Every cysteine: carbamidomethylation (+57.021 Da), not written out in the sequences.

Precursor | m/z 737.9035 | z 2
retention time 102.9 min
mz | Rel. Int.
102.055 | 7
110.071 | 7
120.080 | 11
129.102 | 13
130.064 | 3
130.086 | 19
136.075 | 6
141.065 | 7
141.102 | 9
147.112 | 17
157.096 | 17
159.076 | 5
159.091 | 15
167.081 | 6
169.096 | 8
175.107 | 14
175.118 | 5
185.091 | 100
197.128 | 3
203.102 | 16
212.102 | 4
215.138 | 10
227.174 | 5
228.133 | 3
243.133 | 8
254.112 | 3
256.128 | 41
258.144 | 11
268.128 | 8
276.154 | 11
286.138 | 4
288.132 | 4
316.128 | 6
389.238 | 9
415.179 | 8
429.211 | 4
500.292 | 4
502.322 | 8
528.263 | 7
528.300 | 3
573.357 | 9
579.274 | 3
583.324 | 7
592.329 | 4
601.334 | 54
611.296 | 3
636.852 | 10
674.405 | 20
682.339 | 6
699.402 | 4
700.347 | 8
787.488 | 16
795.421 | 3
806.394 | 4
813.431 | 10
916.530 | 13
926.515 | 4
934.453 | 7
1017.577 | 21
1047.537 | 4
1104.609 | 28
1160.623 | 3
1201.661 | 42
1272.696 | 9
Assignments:
y1	147.112
y2	276.154
y3	389.238
y4	502.322
y5	573.357
y6	674.405
y7	787.488
y8	916.530
y9	1017.577
y10	1104.609
y11	1201.661
y11++	601.334
y12	1272.696
y12++	636.852
b2	203.102
y1-H2O	129.102
y1-NH3	130.086
y2-H2O	258.144
y9-H2O++	500.292
y11-H2O++	592.329
b2-H2O	185.091
b3-H2O	256.128
a2	175.107
internal AP-CO	141.102
internal AP	169.096
internal LT-H2O	197.128
internal LT	215.138
internal LI	227.174
internal EL	243.133
internal PST-H2O	268.128
internal PST	286.138
internal PSTE	415.179
internal PSTEL	528.263
immonium E	102.055
Plausible peptides:
1) TTAPSTELTALIEK | very strong, 99%
Modifications: none | Molecular formula: C64H111N15O24 | Calculated mass: 1473.7926 Da | Error: -0.1 ppm | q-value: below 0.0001

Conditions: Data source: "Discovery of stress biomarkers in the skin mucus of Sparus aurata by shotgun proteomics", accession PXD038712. The sample was prepared from Sparus aurata. Sample details: material: skin mucus; treatment: hypoxia. Peptides were produced with trypsin as the protease. Tandem mass spectra were obtained on Q Exactive.